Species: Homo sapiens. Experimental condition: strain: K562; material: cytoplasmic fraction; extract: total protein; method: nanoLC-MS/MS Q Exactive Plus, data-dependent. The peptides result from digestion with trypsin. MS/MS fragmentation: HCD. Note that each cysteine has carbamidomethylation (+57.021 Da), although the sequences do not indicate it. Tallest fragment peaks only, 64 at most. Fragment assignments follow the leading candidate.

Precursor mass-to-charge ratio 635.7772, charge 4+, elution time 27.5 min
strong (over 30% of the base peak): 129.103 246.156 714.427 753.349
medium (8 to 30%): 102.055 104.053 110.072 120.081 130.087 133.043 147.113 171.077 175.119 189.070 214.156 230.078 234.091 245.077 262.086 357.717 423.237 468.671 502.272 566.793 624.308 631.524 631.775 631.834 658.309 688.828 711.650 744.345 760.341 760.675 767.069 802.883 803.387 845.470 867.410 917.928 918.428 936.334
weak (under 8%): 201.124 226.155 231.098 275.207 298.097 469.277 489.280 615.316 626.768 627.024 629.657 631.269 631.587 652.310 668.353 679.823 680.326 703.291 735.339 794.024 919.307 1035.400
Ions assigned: y1 +R (175.119), y2 +A (246.156), y4 +KD (489.280), y6 +PK (714.427), y6^2 (357.717), y7 +M (845.470), y7^2 (423.237), y9^2 +SA (502.272), y10^2 +E (566.793), y11^2 +D (624.308), y12^2 +E (688.828), y13^2 +E (753.349), y14^2 +V (802.883), y15^2 +E (867.410), y16^2 +T (917.928), y19^3 +FCH (760.341), y20^3 +T (794.024), b2 +CT (262.086), b7 (936.334), b7^2 (468.671), b8 +V (1035.400), y12-H2O^2 (679.823), y13-H2O^2 (744.345), a1 (133.043), a2 (234.091), precursor-H2O^4 (631.269), precursor-NH3^4 (631.524), int PK (226.155), int TE (231.098), int ED (245.077), int CH (298.097), int PKKD (469.277), E immonium (102.055), M immonium (104.053), H immonium (110.072), F immonium (120.081), precursor-NH3^4+i (631.775), y12-H2O^2+i (680.326), y19^3+i (760.675), y14^2+i (803.387), y16^2+i (918.428)
Candidate: CTFCHTEVEEDESAMPKKDAR (0.99)
PTMs: only the fixed ones; Calculated monoisotopic mass: 2539.0778 Da; Intensity explained: 72%; Backbone bonds with an ion: 15 of 20; From protein: General transcription factor IIE subunit 1 (GTF2E1, P29083)